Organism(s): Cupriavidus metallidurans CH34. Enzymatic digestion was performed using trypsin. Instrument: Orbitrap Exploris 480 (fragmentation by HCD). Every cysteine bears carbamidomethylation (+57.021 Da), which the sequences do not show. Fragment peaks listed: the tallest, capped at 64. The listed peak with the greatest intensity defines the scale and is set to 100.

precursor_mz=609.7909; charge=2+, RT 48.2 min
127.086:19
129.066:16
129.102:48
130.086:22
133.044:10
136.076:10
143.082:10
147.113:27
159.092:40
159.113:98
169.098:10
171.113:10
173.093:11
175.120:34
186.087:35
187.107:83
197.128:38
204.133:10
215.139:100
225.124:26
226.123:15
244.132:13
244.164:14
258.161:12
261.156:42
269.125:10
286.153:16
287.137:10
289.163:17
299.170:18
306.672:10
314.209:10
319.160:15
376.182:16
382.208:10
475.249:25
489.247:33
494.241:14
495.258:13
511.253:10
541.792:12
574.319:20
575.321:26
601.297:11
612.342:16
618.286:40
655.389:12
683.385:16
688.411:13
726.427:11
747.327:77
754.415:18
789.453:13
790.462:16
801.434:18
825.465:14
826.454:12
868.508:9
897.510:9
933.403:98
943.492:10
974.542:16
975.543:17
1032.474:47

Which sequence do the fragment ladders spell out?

For the precursor at m/z 609.7909 in charge state 2+, the neutral mass is 1217.567 Da.

y ladder from the C-terminus, baseline water + proton = 19.018:
y1 175.120: +156.102 = R
y2 289.163: +114.043 = N
y4 489.247: +200.084 = a mass that would fit A + E
y5 618.286: +129.039 = E
y6 747.327: +129.041 = E
y7 933.403: +186.076 = W
y8 1032.474: +99.071 = V
Remainder from the last y ion to MH+: 186.10 = a mass that would fit S + V

b series, reading in from the N-terminus, initial value a proton (1.007):
b2 187.107: +186.100 = a mass that would fit S + V
b(n) 601.297: +414.190 = an unassigned stretch

Result: <gap 186.100>VWEE<gap 200.084>NR, incomplete where a mass is shown.

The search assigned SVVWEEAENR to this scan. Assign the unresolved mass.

186.100: SV, 186.100 by calculation
200.084: AE, 200.080 by calculation
Peptide mass: 1217.568 Da (calculated).

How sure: confident, 99%
Assigned peaks:
imm(W): 159.092
a2: 159.113
b2-H2O: 169.098
y1: 175.120
b2: 187.107
y2: 289.163
y4: 489.247
b5: 601.297
y5: 618.286
y6: 747.327
y7: 933.403
y8: 1032.474